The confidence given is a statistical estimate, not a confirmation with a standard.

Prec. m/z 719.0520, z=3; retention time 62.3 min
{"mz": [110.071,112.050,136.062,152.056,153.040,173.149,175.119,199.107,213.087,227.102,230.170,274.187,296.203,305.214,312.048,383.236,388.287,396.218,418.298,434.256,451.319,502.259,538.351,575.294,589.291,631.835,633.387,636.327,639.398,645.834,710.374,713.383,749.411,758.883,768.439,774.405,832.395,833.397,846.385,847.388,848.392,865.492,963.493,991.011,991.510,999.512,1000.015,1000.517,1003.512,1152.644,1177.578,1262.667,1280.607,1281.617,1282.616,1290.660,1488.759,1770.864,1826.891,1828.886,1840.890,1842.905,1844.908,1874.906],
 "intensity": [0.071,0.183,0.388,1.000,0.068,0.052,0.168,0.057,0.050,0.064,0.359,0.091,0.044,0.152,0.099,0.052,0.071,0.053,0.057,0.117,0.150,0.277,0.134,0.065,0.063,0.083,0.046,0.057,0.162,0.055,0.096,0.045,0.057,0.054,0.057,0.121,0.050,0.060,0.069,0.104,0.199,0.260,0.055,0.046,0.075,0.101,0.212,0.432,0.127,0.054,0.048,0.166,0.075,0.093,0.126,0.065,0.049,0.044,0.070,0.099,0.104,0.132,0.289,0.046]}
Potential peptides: {"[TMTpro]-ENSRPDSSLPETSK[TMTpro]": "99%"}
Modifications: a TMTpro tag on the N-terminus and a TMTpro tag on K14
Calculated mass: 2154.1414 Da
Precursor mass error: -3.3 ppm
Cleavages seen: 9 of 13
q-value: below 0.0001
Protein match: DNA repair protein XRCC4 (XRCC4, Q13426)
Order not fixed by the main ion series: N2-R4, P5-D6
Peak labels:
* 502.259 = b6(2+)
* 865.492 = y5
* 1262.667 = a9
* 639.398 = y3
* 305.214 = cleaved tag
* 451.319 = y1
* 538.351 = y2
* 1003.512 = b6
* 774.405 = b4-NH3
* 434.256 = b1
* 1290.660 = b9
* 589.291 = b8(2+)
* 768.439 = y4
* 645.834 = b9(2+)
* 1152.644 = y8
* 758.883 = b11(2+)
* 396.218 = b4(2+)
* 1177.578 = b8
* 713.383 = prec-NH3(3+)

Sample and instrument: Sample source (organism): Homo sapiens. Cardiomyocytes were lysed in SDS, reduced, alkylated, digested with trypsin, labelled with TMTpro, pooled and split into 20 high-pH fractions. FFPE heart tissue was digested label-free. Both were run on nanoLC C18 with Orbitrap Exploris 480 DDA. Enzyme: trypsin. Mass spectrometer: Orbitrap Exploris 480. Fragmentation method: HCD.